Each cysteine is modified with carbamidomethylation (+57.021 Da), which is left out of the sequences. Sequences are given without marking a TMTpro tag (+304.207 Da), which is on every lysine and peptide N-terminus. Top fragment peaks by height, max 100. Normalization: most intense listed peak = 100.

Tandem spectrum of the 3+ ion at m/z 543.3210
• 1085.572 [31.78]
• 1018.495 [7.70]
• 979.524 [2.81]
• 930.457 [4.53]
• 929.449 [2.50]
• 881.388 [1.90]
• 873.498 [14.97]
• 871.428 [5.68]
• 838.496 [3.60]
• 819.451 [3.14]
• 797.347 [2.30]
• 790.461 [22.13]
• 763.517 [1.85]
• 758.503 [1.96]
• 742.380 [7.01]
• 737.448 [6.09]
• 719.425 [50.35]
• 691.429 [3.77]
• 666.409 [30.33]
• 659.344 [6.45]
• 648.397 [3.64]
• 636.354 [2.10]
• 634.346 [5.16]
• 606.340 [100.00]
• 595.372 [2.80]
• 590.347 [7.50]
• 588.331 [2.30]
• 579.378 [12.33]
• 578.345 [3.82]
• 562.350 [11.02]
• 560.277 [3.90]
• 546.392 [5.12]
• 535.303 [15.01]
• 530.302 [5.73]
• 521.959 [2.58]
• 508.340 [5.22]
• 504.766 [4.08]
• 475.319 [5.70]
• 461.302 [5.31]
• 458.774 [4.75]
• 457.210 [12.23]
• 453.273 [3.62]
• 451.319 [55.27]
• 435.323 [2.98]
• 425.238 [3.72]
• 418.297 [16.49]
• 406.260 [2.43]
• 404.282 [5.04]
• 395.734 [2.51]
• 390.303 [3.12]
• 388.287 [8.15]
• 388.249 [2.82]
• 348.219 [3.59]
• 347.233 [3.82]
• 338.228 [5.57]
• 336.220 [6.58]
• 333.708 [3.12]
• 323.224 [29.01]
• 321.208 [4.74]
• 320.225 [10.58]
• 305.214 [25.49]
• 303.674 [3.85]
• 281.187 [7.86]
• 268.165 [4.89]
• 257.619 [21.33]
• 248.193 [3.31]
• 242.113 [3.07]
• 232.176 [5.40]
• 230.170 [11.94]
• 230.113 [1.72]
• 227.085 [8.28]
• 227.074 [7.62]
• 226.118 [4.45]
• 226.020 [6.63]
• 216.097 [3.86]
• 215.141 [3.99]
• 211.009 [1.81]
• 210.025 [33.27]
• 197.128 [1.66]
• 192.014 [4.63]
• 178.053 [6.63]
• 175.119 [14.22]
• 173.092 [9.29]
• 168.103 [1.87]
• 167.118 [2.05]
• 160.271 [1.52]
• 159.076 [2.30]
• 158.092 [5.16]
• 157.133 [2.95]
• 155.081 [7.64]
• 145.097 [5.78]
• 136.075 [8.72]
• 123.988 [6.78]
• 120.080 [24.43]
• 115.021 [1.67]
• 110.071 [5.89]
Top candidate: TEALATASQK
Probability: 99%
Also possible: -
Calculated monoisotopic mass: 1626.9438 Da | Mass error: -1.6 ppm | Cleavages seen: 9 of 9 | Neutral mass: 1626.941 Da | Stretches of unproven order: none
Fragment ions: y1 (451.319) | y2 (579.378) | y3 (666.409) | y3^2 (333.708) | y4 (737.448) | y5 (838.496) | b1 (406.260) | b2 (535.303) | b3 (606.340) | b4 (719.425) | b5 (790.461) | y2-NH3 (562.350) | y3-H2O (648.397) | b3-H2O (588.331) | b6-H2O (873.498) | a3 (578.345) | a4 (691.429) | whole tag (305.214)

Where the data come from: Digest: trypsin. The peptides were measured on Orbitrap Exploris 480. Fragments with a clear isotope pattern were recalculated as singly charged ions.